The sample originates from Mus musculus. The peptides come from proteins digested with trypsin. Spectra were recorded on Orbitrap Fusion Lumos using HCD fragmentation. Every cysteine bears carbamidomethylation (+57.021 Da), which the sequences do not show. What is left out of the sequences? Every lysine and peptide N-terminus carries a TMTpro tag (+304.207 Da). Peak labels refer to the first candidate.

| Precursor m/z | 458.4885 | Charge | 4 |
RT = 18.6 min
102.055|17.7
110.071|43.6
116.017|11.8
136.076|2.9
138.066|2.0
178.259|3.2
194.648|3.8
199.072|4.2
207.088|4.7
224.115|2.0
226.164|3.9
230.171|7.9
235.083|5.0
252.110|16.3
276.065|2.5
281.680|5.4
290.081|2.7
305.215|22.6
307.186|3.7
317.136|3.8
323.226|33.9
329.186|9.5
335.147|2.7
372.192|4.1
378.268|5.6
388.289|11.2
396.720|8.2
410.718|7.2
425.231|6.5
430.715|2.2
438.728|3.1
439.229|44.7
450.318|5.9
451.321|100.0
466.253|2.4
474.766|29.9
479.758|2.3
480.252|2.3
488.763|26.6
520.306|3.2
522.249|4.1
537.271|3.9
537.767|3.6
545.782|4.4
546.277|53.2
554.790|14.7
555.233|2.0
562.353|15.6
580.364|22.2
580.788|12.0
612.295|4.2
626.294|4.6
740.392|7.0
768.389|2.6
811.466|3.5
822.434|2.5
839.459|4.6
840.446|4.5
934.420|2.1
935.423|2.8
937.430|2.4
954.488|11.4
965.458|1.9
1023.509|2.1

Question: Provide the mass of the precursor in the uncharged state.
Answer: 1829.925 Da, i.e. (m/z − 1.00728) × 4.

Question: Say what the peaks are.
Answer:
imm(E) 102.055
imm(H) 110.071
imm(Y) 136.076
y(1)^2 226.164
DC internal 276.065
y(2)-H2O^2 281.680
CE internal 290.081
tag ion 305.215
b(3)^2 329.186
b(4)^2 410.718
b(5)-NH3^2 430.715
b(5)^2 439.229
y(1) 451.321
b(6)-H2O^2 479.758
b(6)-NH3^2 480.252
b(6)^2 488.763
b(7)-H2O^2 537.271
b(7)-NH3^2 537.767
b(7)^2 546.277
y(2)-H2O 562.353
y(2) 580.364
b(8)^2 626.294
y(3) 740.392
y(5) 954.488

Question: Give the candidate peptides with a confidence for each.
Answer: HNTYGVDCEK
Confidence: 0.99

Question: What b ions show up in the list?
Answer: b3, b4, b5, b6, b7 and b8.